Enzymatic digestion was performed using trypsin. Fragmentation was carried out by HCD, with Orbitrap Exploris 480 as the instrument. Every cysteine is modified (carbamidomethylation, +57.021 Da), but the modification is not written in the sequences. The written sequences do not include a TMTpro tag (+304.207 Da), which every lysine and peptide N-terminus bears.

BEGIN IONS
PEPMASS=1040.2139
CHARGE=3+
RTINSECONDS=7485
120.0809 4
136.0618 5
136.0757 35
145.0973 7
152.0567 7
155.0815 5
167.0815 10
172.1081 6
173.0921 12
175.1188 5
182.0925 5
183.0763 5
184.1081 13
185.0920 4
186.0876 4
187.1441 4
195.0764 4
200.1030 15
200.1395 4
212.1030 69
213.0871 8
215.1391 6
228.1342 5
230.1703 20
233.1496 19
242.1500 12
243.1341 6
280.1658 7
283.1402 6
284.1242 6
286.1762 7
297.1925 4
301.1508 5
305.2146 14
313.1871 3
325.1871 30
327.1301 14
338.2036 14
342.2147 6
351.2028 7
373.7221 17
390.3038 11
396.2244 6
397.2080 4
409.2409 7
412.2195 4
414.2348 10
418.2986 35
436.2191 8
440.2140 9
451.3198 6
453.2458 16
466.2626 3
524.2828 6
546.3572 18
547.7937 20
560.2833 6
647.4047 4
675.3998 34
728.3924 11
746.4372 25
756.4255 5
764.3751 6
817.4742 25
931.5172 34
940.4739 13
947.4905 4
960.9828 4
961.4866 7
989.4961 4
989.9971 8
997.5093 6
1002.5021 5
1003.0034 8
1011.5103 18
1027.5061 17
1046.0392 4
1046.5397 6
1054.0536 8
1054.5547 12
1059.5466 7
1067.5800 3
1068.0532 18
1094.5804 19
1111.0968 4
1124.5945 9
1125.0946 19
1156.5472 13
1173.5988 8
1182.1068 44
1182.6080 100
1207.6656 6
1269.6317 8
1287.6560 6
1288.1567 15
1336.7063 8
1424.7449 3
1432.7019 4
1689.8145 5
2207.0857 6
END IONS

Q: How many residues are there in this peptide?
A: Its length is 25 residues.

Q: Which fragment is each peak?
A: 233.1496 y2 +TL | 756.4255 y7 | 418.2986 b1 +L | 546.3572 b2 +Q | 675.3998 b3 +E | 746.4372 b4 +A | 817.4742 b5 +A | 931.5172 b6 +N | 1094.5804 b7 +Y | 1207.6656 b8 +I | 1336.7063 b9 +E | 960.9828 b14 2+ | 1011.5103 b15 2+ +T | 1068.0532 b16 2+ +I | 1124.5945 b17 2+ +L | 1182.1068 b18 2+ +D | 1287.6560 b20 2+ +PN | 215.1391 y2-H2O | 286.1762 y3-H2O | 414.2348 y4-H2O | 947.4905 y17-H2O 2+ | 1002.5021 b15-H2O 2+ | 1003.0034 b15-NH3 2+ | 1059.5466 b16-NH3 2+ | 1173.5988 b18-NH3 2+ | 390.3038 a1 | 647.4047 a3 | 283.1402 internal-QAT-H2O | 301.1508 internal-QAT | 313.1871 internal-LQA | 325.1871 internal-PNL | 327.1301 internal-DPN | 440.2140 internal-LDPN | 453.2458 internal-PNLQ | 524.2828 internal-PNLQA | 136.0757 Imm-Y | 305.2146 tag ion | 961.4866 b14 2+ iso1 | 1125.0946 b17 2+ iso1 | 1182.6080 b18 2+ iso1 | 1288.1567 b20 2+ iso1

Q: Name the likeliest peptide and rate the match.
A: LQEAANYIESPDRETILDPNLQATL (confidence 99%)